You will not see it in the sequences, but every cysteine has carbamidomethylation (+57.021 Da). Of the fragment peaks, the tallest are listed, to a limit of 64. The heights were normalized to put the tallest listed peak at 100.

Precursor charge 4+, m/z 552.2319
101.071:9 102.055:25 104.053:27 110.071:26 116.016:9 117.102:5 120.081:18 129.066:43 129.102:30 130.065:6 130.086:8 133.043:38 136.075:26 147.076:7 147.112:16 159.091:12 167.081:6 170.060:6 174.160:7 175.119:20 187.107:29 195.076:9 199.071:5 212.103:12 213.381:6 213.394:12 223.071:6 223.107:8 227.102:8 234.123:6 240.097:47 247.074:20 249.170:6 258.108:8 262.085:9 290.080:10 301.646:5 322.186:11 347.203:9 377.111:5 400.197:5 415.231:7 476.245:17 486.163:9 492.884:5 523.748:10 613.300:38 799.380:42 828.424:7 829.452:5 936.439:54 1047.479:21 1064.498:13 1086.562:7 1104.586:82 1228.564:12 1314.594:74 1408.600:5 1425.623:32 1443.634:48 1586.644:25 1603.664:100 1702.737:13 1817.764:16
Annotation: 175.119 = y1+, 347.203 = y3+, 476.245 = y4+, 613.300 = y5+, 799.380 = y6+, 400.197 = y6++, 936.439 = y7+, 1064.498 = y8+, 1314.594 = y10+, 1443.634 = y11+, 1603.664 = y12+, 1702.737 = y13+, 1817.764 = y14+, 258.108 = b2+, 1047.479 = y8-NH3+, 523.748 = y8-H2O++, 1425.623 = y11-H2O+, 1586.644 = y12-NH3+, 240.097 = b2-H2O+, 486.163 = b4-H2O+, 102.055 = a1+, 247.074 = internal MD, 262.085 = internal CE-CO, 290.080 = internal CE, 377.111 = internal CES, 101.071 = Imm-Q, 104.053 = Imm-M, 110.071 = Imm-H, 133.043 = Imm-C(cam), 136.075 = Imm-Y, 159.091 = Imm-W
Peptide call: EQMDVCESYQHWHETAR
Probability: 99%
Also possible: none in contention
Modifications: only the fixed ones; Chemical formula: C92H132N28O32S2; Theoretical neutral mass: 2204.9004 Da; Mass error: -0.9 ppm; Cleavages seen: 13 of 16; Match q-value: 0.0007; Order not fixed by the main ion series: E1-Q2, S8-Y9, T15-A16

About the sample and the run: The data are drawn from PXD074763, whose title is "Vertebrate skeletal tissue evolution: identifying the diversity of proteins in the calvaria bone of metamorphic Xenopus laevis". Sample species: Xenopus laevis. Stage NF60 calvaria cleaned with collagenase/trypsin and dried, chondroitinase-treated, then extracted sequentially with 4 M guanidine (E1) and 0.5 M EDTA (E2). SP3 cleanup and trypsin digestion, reversed-phase nanoLC on UltiMate 3000 with Q Exactive HF-X, HCD. Sample details: material: calvaria bone (frontoparietal); time: stage NF60 (metamorphic tadpole). Digestion of the proteins employed trypsin. Instrument used: Q Exactive HF-X. The peak lists were processed by MaxQuant, which moves fragments of known charge to their 1+ m/z.